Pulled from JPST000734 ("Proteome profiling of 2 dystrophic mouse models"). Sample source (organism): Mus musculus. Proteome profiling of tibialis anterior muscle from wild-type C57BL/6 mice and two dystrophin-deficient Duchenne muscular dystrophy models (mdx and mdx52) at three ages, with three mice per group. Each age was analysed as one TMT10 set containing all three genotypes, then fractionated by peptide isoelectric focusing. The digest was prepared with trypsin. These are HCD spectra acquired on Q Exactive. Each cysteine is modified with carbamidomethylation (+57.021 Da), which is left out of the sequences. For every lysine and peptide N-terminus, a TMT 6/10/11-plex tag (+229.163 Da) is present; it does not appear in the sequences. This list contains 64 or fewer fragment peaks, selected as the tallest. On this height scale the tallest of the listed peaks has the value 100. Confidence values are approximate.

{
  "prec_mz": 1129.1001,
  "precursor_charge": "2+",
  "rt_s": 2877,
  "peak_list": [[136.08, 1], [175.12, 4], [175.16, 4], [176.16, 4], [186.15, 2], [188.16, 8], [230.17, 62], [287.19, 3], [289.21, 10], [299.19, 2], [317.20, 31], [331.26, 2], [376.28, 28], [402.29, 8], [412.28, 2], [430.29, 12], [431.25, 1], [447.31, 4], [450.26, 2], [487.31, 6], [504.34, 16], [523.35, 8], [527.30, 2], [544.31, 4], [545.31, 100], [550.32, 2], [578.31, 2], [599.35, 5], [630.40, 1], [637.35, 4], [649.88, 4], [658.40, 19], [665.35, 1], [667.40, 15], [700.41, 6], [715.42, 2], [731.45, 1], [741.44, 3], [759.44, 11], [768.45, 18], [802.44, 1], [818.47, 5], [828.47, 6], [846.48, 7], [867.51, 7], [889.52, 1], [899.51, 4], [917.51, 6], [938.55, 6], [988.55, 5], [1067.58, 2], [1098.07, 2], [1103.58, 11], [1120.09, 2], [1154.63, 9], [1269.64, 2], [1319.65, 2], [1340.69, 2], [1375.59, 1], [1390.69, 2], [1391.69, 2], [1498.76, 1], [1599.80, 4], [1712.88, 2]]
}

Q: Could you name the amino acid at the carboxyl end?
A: Residue: lysine (K).

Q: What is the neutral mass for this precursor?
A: 2256.186 Da = 2 × (m/z − 1.00728).

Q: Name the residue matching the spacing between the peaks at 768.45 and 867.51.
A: The step is 99.06; valine (V) has residue mass 99.07 and matches it.

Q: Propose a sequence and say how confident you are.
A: SIDITSAADSEAVTYQK (prob. 99%)

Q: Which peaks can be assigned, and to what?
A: 136.08 -> imm. Y, 230.17 -> tag ion, 289.21 -> a1, 317.20 -> b1, 376.28 -> y1, 402.29 -> a2, 412.28 -> b2-H2O, 430.29 -> b2, 487.31 -> y2-NH3, 504.34 -> y2, 527.30 -> b3-H2O, 545.31 -> b3, 630.40 -> a4, 658.40 -> b4, 667.40 -> y3, 731.45 -> a5, 741.44 -> b5-H2O, 759.44 -> b5, 768.45 -> y4, 828.47 -> b6-H2O, 846.48 -> b6, 867.51 -> y5, 889.52 -> a7, 899.51 -> b7-H2O, 917.51 -> b7, 938.55 -> y6, 988.55 -> b8, 1103.58 -> b9, 1120.09 -> prec-H2O(2+), 1154.63 -> y8, 1269.64 -> y9, 1319.65 -> b11, 1340.69 -> y10, 1390.69 -> b12, 1391.69 -> b12 M+1, 1498.76 -> y12, 1599.80 -> y13, 1712.88 -> y14

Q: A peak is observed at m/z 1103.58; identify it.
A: Assignment for m/z 1103.58: b9, i.e. the first 9 residues (SIDITSAAD), charge 1+.

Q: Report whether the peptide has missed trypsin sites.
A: It has none.